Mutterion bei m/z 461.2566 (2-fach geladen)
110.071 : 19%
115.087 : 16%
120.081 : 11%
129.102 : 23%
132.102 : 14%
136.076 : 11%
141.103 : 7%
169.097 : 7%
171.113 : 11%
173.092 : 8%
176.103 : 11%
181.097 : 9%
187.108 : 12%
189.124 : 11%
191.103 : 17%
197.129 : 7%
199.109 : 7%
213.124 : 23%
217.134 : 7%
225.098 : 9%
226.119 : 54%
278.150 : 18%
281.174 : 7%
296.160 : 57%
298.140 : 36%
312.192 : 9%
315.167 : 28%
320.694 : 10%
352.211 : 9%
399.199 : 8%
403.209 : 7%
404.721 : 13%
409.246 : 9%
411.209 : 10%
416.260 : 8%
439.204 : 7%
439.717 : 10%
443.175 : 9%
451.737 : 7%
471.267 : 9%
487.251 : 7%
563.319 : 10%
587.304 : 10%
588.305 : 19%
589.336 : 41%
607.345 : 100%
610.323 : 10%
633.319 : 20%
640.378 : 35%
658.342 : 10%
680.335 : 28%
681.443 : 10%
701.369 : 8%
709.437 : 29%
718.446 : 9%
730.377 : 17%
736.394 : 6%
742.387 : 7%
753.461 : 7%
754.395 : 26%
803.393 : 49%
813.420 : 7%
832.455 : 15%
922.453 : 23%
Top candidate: TPIPPTPQA (firm)
Elemental formula: C42H68N10O13; Precursor error: +2.1 ppm; Matched intensity: 33%; Bonds covered: 5 of 8; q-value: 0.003; Source protein: Nestin (NES, P48681); Location: 388-396; Precursor neutral mass: 920.499 Da
Assigned peaks: 171.113 -> a(2), 181.097 -> b(2)-H2O, 199.109 -> b(2), 278.150 -> int PPT-H2O, 296.160 -> int PPT, 298.140 -> y(3)-NH3, 312.192 -> b(3), 315.167 -> y(3), 409.246 -> b(4), 589.336 -> b(6)-H2O, 607.345 -> b(6), 610.323 -> y(6), 832.455 -> b(8)

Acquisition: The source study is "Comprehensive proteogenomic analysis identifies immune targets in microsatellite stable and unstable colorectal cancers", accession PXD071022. This sample is of Homo sapiens origin. The peptides were not produced by a protease digestion step. The mass spectrometer used for acquisition was Orbitrap Ascend.